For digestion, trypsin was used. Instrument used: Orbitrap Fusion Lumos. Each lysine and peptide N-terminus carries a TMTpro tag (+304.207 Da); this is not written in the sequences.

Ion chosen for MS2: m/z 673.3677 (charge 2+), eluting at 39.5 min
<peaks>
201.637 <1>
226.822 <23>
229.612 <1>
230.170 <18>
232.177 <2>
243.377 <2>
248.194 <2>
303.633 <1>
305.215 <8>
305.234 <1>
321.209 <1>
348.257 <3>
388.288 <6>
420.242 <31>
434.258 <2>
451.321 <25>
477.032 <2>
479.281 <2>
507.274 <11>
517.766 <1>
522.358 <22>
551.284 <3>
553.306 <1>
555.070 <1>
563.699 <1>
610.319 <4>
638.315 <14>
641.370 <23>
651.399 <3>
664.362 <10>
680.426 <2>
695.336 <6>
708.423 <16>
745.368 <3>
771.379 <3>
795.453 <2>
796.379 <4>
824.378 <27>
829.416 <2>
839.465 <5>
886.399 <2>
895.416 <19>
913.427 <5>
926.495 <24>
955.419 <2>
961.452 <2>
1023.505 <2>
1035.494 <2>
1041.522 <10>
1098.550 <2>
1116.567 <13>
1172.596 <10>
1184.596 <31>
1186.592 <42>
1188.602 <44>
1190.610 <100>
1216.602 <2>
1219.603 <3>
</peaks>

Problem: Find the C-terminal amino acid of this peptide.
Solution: Lysine, K.

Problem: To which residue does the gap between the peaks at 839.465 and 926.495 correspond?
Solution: That is a gap of 87.030, so it matches serine (S) (residue mass 87.032).

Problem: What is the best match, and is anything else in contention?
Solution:
1. DSMGEAK	99%

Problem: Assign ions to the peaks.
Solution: {"451.321": "y1", "522.358": "y2", "651.399": "y3", "708.423": "y4", "839.465": "y5", "926.495": "y6", "420.242": "b1", "507.274": "b2", "638.315": "b3", "695.336": "b4", "824.378": "b5", "895.416": "b6", "479.281": "a2", "610.319": "a3", "796.379": "a5", "664.362": "parent-H2O^2", "305.215": "tag ion"}

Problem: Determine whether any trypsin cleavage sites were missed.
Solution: None were missed.

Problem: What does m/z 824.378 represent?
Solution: m/z 824.378 represents b5, namely the first 5 residues (DSMGE), charge 1+.

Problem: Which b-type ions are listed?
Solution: b1, b2, b3, b4, b5 and b6.